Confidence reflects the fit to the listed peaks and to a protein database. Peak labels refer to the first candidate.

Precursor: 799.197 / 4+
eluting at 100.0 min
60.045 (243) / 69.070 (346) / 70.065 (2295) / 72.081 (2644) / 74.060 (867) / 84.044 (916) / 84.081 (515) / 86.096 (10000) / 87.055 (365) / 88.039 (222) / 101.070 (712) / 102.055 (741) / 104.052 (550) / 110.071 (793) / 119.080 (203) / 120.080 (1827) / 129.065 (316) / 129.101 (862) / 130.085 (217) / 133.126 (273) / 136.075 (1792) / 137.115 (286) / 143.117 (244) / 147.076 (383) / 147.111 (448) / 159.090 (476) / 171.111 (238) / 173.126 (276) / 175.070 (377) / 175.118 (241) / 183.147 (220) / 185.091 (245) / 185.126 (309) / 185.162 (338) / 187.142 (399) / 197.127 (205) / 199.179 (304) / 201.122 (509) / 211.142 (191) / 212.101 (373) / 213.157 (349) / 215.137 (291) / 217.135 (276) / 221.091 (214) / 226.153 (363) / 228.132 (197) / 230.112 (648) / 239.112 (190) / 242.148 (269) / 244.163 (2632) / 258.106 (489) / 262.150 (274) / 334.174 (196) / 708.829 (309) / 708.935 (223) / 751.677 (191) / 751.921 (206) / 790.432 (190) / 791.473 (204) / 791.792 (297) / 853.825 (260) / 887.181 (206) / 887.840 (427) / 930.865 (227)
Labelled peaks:
- 147.111: y1
- 74.060: y1^2+
- 244.163: y2
- 791.473: y21^3+
- 887.181: y23^3+
- 930.865: y24^3+
- 175.070: b2
- 129.101: y1-H2O
- 130.085: y1-NH3
- 226.153: y2-H2O
- 258.106: b3-H2O
- 60.045: a1
- 147.076: a2
- 129.065: int GA
- 173.126: int LS-CO
- 183.147: int PL-CO
- 185.126: int AL
- 201.122: int LS
- 211.142: int PL
- 212.101: int TQ-H2O
- 230.112: int TQ
- 242.148: int GAL
- 70.065: P immonium
- 84.044: E-H2O immonium
- 84.081: K-NH3 immonium
- 86.096: L/I immonium
- 88.039: D immonium
- 101.070: Q immonium
- 102.055: E immonium
- 104.052: M immonium
- 110.071: H immonium
- 120.080: F immonium
- 159.090: W immonium
Sequences that fit: {"SSTQMTWGALFRHEILSRDPLLLAIIPK": "low, 60%"}
Precursor neutral mass: 3192.759 Da

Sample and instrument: Sampled organism(s): Homo sapiens. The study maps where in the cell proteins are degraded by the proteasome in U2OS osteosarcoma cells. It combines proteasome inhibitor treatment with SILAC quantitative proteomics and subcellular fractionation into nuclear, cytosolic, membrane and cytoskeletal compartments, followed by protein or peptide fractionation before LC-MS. The sample: strain: U2OS; material: cells; method: SILAC labelling, Q Exactive. Peptides were generated by digestion with trypsin. Fragmentation method: HCD.